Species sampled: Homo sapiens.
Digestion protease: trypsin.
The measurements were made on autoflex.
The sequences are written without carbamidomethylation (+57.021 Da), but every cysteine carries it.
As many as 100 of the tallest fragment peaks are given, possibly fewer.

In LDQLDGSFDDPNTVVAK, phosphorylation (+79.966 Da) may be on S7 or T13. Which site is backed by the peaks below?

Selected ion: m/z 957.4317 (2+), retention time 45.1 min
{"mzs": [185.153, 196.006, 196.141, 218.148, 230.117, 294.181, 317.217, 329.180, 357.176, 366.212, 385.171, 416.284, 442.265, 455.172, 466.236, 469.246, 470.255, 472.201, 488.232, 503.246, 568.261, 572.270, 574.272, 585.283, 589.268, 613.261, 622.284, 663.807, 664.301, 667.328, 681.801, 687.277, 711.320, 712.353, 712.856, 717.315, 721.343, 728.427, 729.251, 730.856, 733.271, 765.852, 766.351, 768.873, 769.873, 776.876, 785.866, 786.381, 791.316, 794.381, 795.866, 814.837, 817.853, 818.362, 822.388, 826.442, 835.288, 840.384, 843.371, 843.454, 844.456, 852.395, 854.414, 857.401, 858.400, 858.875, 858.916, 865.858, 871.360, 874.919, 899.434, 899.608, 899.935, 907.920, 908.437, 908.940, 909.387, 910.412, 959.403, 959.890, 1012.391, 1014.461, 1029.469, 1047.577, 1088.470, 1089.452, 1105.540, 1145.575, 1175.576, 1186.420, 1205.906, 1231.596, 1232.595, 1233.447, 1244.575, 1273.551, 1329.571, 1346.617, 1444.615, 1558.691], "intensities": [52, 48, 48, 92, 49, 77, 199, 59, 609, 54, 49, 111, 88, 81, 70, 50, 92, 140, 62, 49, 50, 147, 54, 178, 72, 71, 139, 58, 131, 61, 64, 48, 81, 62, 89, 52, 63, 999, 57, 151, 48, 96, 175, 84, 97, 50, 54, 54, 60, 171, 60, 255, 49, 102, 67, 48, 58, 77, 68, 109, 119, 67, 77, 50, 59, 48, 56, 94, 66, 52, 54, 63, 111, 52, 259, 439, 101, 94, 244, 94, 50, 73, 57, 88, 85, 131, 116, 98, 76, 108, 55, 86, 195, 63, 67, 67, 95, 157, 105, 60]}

The fragment evidence, y7 at 728.427, y8 at 843.454 and y10 at 1105.540, agrees with S7 but not with T13. The modification is located at S7, i.e. LDQLDGS[+79.9663]FDDPNTVVAK.

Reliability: very strong, 99%
Fragment matches: 218.15 -> y2, 317.22 -> y3, 416.28 -> y4, 728.43 -> y7, 843.45 -> y8, 1105.54 -> y10, 1329.57 -> y12, 1444.62 -> y13, 843.37 -> y15^2, 357.18 -> b3, 470.26 -> b4, 585.28 -> b5, 1186.42 -> b10, 1231.60 -> y12-98, 1346.62 -> y13-98, 794.38 -> y15-98^2, 568.26 -> b5-17, 711.32 -> b7-98, 858.40 -> b8-98, 329.18 -> a3, 442.27 -> a4, 908.44 -> prec-98^2, 472.20 -> DQLD internal, 908.94 -> prec-98^2+i